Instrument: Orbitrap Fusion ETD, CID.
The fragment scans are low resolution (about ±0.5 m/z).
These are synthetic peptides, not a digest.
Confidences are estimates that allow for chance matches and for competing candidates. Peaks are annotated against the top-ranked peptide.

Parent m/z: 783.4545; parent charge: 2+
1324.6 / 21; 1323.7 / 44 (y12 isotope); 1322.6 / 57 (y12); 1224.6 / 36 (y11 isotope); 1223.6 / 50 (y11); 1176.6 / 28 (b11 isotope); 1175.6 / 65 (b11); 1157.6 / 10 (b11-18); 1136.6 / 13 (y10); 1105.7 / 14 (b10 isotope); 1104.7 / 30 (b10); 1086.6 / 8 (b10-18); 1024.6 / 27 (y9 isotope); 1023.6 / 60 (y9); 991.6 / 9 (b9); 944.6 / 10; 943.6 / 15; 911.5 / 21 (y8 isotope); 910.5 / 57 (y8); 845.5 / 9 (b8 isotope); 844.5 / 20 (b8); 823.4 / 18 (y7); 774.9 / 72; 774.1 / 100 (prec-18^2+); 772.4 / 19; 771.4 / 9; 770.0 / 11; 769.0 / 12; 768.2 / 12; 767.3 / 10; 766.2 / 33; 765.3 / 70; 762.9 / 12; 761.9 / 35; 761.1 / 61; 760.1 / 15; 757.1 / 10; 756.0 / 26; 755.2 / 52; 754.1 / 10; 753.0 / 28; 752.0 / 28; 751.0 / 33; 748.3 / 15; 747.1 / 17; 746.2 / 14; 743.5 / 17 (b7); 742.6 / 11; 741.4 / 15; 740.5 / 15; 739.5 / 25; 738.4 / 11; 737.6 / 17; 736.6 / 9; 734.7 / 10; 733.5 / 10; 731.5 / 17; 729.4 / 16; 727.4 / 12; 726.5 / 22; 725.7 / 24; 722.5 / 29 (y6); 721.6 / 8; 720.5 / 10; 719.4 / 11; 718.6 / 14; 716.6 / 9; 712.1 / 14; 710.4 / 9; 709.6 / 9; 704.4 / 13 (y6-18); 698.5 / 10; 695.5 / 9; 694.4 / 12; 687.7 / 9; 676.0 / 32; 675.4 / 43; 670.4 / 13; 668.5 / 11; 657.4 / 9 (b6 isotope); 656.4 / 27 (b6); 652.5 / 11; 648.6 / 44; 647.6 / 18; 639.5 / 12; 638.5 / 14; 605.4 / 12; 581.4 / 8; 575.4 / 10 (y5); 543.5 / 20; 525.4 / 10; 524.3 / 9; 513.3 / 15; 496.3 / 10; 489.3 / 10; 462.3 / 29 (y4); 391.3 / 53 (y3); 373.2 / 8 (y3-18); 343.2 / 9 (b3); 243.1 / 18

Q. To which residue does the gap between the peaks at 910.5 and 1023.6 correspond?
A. The observed gap, 113.1, agrees with the residue mass of leucine or isoleucine (L/I), 113.1.

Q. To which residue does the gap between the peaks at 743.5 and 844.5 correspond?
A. The distance between the peaks is 101.0, which fits the residue mass of threonine (T), 101.0.

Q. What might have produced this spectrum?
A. {"DKVSILSTFLAPFK": "99%"}

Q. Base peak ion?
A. The peak at m/z 774.1 belongs to prec-18^2+, i.e. the whole peptide after loss of water.

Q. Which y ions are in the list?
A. y3, y4, y5, y6, y7, y8, y9, y10, y11 and y12.

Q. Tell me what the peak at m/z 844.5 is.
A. m/z 844.5, ion b8, the first 8 residues (DKVSILST), charge 1+.